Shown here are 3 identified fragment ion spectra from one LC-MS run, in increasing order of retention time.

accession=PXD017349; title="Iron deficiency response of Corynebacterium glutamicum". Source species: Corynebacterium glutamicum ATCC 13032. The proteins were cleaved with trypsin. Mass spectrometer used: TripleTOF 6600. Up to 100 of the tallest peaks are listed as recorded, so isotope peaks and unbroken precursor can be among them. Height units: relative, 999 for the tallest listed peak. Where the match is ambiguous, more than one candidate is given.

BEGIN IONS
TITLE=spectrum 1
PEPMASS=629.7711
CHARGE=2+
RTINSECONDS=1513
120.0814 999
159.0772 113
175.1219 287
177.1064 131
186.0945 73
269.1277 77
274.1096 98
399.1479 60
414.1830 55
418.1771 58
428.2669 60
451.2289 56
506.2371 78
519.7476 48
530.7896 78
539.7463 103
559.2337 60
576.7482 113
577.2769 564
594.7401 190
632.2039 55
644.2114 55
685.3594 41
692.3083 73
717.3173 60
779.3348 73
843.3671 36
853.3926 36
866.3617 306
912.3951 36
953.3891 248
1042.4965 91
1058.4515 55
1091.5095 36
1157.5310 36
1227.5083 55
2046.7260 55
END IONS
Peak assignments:
120.0814  imm. F
159.0772  b2
175.1219  y1
418.1771  y3-NH3
506.2371  y4
577.2769  y5
692.3083  y6
779.3348  y7
866.3617  y8
953.3891  y9
Plausible peptides:
1. TGFSSSDAAMER (prob. 99%)
From protein: Restriction enzymes type I helicase subunits and related helicases (Cgl3069, Q8NL80)
Organism: Corynebacterium glutamicum
Residues the ladder does not order: T1-G2, A9-E11

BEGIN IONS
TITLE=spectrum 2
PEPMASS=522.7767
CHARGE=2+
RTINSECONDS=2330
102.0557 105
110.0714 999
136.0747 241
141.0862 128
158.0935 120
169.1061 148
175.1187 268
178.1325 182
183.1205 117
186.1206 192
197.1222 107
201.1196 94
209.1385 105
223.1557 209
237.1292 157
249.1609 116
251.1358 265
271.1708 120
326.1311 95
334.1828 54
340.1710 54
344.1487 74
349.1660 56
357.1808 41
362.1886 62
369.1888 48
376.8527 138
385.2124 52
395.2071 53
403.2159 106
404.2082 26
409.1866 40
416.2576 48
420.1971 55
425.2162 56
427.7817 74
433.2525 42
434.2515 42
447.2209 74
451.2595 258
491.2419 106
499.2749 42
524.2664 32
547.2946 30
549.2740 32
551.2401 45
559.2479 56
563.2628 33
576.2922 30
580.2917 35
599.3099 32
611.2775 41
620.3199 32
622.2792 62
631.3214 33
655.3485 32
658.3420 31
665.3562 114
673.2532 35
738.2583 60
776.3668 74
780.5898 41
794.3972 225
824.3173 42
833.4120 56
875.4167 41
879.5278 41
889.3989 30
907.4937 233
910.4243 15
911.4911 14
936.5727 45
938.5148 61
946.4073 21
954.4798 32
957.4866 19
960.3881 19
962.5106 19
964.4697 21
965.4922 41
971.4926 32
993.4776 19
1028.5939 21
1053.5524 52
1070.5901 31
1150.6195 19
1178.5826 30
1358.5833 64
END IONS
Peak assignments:
102.0557  imm. E
110.0714  imm. H
136.0747  imm. Y
158.0935  y1-NH3
175.1187  y1
223.1557  a2
271.1708  y2-NH3
362.1886  b3-H2O
433.2525  y3-H2O
451.2595  y3
549.2740  y4-NH3
665.3562  y5
794.3972  y6
907.4937  y7
Plausible peptides:
1. HLEVDYLR (prob. 98%)
From protein: Predicted thioesterase (Cgl2451, Q8NMW3)
Organism: Corynebacterium glutamicum
Residues the ladder does not order: V4-D5, Y6-L7

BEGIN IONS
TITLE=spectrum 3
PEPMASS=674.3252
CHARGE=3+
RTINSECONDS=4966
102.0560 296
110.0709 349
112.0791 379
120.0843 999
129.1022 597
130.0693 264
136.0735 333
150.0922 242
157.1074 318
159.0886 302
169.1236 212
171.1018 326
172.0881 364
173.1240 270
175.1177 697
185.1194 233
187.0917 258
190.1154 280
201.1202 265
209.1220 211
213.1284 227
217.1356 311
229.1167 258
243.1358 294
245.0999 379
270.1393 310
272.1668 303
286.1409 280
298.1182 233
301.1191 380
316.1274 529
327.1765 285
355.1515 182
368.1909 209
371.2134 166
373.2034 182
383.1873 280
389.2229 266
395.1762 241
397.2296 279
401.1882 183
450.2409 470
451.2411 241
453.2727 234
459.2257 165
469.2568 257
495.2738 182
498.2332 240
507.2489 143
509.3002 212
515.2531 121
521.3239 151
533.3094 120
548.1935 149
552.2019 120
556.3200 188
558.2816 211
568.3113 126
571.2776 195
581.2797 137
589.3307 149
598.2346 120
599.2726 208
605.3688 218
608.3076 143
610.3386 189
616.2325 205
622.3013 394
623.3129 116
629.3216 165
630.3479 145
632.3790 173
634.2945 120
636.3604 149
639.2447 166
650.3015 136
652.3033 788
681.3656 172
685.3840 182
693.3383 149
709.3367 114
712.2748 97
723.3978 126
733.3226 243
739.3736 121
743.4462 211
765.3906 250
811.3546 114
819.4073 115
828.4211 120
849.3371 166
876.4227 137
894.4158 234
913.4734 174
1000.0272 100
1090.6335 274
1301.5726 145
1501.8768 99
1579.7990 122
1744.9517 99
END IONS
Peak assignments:
102.0560  imm. E
157.1074  y1-H2O
159.0886  imm. W
175.1177  y1
301.1191  b3
450.2409  y3
451.2411  y3 iso1
598.2346  b5-H2O
616.2325  b5
634.2945  y5-H2O
652.3033  y5
765.3906  y6
811.3546  b7-NH3
876.4227  y7-H2O
894.4158  y7
Plausible peptides:
1. NGEWEIVEGLEISDFQR (prob. 90%)
From protein: Malate dehydrogenase (mdh, Q8NN33)
Organism: Corynebacterium glutamicum
Residues the ladder does not order: N1-E3, W4-E5, I6-L10, S13-D14, F15-Q16